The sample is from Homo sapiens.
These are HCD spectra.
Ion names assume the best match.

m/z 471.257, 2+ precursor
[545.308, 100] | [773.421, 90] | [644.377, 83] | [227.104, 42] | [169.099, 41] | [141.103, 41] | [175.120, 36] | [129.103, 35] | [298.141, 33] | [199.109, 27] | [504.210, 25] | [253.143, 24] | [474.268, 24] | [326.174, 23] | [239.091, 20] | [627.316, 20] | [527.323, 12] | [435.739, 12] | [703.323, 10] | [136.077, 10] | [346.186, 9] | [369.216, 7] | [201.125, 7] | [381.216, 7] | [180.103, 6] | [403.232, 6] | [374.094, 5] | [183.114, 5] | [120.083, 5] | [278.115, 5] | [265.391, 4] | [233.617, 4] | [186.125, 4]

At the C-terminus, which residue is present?
The residue is arginine (R).

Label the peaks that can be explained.
y1 175.120; y3 403.232; y4 474.268; y5 545.308; y6 644.377; y7 773.421; y8++ 435.739; b2 169.099; b3 298.141; a2 141.103; int(PE-CO) 199.109; int(PE) 227.104; int(PEV) 326.174

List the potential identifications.
1) APEVAAVER (99%)

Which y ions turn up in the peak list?
y1, y3, y4, y5, y6, y7 and y8.

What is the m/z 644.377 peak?
The identity of the m/z 644.377 peak is y6: the last 6 residues (VAAVER), charge 1+.

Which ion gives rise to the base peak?
The peak at m/z 545.308 comes from y5, that is, the last 5 residues (AAVER), charge 1+.

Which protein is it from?
Mitogen-activated protein kinase kinase kinase kinase 2 (MAP4K2, Q12851), residues 179 to 187 (not unique: other genes encoding it, 1).